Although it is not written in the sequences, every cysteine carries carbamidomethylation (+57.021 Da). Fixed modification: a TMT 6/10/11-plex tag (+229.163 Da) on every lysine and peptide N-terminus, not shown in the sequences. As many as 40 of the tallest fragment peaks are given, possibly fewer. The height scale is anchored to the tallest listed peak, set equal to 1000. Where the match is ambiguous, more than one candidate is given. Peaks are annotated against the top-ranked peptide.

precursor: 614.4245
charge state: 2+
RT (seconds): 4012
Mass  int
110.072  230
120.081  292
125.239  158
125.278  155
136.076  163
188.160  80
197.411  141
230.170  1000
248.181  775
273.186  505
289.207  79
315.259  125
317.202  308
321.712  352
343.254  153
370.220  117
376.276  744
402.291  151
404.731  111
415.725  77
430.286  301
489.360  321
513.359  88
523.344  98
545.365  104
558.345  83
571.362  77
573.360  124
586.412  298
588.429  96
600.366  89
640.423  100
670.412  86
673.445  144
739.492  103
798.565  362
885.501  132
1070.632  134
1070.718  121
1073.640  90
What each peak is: 376.276 -> y1 | 489.360 -> y2 | 588.429 -> y3 | 798.565 -> y5 | 317.202 -> b1 | 430.286 -> b2 | 640.423 -> b4 | 739.492 -> b5 | 289.207 -> a1 | 402.291 -> a2 | 230.170 -> whole tag
Peptide matches: {"SLPLVLK": 0.50, "SIPIVIK": 0.50}
Leucine and isoleucine cannot be told apart here.
Observed mass: 1226.834 Da

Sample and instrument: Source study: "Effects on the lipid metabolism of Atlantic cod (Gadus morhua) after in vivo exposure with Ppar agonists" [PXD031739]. The sample was taken from Gadus morhua. Protease for the digest: trypsin. Acquired on Q Exactive with HCD.